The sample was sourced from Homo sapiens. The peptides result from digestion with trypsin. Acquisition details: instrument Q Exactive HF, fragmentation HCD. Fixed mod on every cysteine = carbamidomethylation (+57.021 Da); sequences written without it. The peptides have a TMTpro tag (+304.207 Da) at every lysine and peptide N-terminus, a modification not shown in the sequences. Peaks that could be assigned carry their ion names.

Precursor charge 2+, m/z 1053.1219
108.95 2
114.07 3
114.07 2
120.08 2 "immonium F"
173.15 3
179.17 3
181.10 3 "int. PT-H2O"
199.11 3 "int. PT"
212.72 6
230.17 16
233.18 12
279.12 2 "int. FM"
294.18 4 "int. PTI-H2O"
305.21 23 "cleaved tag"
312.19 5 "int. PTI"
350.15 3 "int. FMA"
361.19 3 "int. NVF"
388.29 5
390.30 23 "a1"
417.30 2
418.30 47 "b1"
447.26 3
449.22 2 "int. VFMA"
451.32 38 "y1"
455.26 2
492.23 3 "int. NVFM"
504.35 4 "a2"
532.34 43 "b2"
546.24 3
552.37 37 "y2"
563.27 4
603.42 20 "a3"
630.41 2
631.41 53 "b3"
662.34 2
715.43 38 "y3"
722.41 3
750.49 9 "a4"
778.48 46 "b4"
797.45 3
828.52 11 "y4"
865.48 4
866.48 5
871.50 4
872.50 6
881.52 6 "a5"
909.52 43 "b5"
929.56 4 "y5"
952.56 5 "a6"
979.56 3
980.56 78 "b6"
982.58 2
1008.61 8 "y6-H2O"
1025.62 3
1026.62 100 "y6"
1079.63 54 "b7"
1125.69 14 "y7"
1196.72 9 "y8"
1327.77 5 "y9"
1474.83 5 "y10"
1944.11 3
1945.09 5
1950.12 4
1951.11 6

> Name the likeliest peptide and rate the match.
* INVFMAVPTIYTK 0.99